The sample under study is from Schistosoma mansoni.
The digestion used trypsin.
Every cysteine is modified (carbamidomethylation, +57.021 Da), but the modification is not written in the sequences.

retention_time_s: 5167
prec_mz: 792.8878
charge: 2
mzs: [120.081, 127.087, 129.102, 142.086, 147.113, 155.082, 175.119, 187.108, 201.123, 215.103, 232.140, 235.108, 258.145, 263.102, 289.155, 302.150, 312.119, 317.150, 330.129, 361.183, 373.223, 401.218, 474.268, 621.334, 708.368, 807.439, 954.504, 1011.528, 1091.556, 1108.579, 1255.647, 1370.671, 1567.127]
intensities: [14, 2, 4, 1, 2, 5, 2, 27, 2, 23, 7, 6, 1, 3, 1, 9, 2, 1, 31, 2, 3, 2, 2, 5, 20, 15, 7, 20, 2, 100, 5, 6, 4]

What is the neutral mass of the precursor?
1583.761 Da [(m/z − 1.00728) × 2].

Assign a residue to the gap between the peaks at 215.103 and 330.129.
Between the peaks lies a gap of 115.026, matching aspartate (D), for which the residue mass is 115.027.

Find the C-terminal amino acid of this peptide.
Arginine, R.

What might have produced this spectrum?
DVDFPGFVSFLEGR - firm, 99%

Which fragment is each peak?
175.119 -> y1; 232.140 -> y2; 361.183 -> y3; 474.268 -> y4; 621.334 -> y5; 708.368 -> y6; 807.439 -> y7; 954.504 -> y8; 1011.528 -> y9; 1108.579 -> y10; 1255.647 -> y11; 1370.671 -> y12; 215.103 -> b2; 330.129 -> b3; 1091.556 -> y10-NH3; 312.119 -> b3-H2O; 187.108 -> a2; 127.087 -> internal PG-CO; 155.082 -> internal PG; 235.108 -> internal SF; 263.102 -> internal DF; 302.150 -> internal FPG; 401.218 -> internal PGFV; 120.081 -> Imm-F

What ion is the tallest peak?
The signal at m/z 1108.579 corresponds to y10, namely the last 10 residues (PGFVSFLEGR), charge 1+.

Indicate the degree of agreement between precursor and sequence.
The computed m/z is 792.8883; the error is therefore -0.6 ppm.